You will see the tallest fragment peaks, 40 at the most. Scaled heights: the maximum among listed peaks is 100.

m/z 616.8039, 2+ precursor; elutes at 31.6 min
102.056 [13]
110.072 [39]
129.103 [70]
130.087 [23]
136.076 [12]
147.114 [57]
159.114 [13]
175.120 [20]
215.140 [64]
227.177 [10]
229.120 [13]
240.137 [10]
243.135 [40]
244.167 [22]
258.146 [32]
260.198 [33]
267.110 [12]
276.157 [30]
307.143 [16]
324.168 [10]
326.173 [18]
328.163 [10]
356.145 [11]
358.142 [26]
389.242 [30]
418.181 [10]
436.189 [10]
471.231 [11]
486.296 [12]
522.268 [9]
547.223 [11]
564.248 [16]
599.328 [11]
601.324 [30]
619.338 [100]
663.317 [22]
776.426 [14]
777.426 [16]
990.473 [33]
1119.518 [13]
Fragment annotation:
| m/z | ion |
|---|---|
| 147.114 | y1 |
| 307.143 | y2 |
| 436.189 | y3 |
| 564.248 | y4 |
| 663.317 | y5 |
| 990.473 | y9 |
| 1119.518 | y10 |
| 243.135 | b2 |
| 129.103 | y1-H2O |
| 130.087 | y1-NH3 |
| 418.181 | y3-H2O |
| 547.223 | y4-NH3 |
| 215.140 | a2 |
| 328.163 | internal-GGNV |
| 102.056 | E immonium |
Matches: {"IEGGNVVQEC[Carbamidomethyl]K": "99%"}
Elemental formula: C50H85N15O19S; Intensity explained: 43%; Bonds covered: 7 of 10; Protein match: Oxidoreductase (CAALFM_C106770WA, A0A1D8PDW2); Residues: 362-372; Organism: Candida albicans; Measured neutral mass: 1231.593 Da

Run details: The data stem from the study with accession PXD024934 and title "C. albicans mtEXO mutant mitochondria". The origin of the sample is Candida albicans. Experimental condition: material: isolated mitochondria; extract: FASP trypsin digest. The peptides result from digestion with trypsin. The fragmentation method was HCD, and the measurements were made on LTQ Orbitrap Elite.